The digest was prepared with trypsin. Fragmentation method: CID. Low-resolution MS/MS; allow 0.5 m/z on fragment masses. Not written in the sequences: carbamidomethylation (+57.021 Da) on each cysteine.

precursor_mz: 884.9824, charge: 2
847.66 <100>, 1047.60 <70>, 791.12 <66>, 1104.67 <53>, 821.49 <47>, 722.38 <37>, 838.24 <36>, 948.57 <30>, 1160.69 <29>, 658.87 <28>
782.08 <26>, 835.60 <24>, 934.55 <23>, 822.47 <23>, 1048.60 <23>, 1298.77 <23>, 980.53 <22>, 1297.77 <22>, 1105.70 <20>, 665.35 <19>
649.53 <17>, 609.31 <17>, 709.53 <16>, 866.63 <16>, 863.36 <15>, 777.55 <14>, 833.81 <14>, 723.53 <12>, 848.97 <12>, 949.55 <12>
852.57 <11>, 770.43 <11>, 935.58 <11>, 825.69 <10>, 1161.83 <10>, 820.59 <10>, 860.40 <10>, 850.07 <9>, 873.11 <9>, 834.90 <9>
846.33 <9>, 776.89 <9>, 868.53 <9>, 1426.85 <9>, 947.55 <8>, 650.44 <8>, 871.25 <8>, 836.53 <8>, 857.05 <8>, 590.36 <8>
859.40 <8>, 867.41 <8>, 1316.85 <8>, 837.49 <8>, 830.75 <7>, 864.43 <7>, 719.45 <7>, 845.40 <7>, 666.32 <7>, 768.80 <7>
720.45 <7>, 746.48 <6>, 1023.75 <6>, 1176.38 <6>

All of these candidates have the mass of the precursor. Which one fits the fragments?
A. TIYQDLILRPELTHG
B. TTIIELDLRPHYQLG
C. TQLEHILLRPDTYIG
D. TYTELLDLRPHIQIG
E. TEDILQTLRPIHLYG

The answer is C. Series b and y, matched ions: 3 for A, 3 for B, 20 for C, 9 for D and 4 for E.

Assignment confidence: 0.99
Fragment assignments: 609.31 -> b_5+ | 649.53 -> y_11++ | 665.35 -> y_6+ | 666.32 -> y_6+ isotope | 722.38 -> b_6+ | 723.53 -> b_6+ isotope | 770.43 -> y_13++ | 791.12 -> b_13++ | 821.49 -> y_7+ | 822.47 -> y_7+ isotope | 835.60 -> b_7+ | 836.53 -> b_7+ isotope | 847.66 -> b_14++ | 934.55 -> y_8+ | 935.58 -> y_8+ isotope | 948.57 -> b_8+ | 949.55 -> b_8+ isotope | 1047.60 -> y_9+ | 1048.60 -> y_9+ isotope | 1104.67 -> b_9+ | 1105.70 -> b_9+ isotope | 1160.69 -> y_10+ | 1161.83 -> y_10+ isotope | 1297.77 -> y_11+ | 1298.77 -> b_11-H2O+ | 1316.85 -> b_11+ | 1426.85 -> y_12+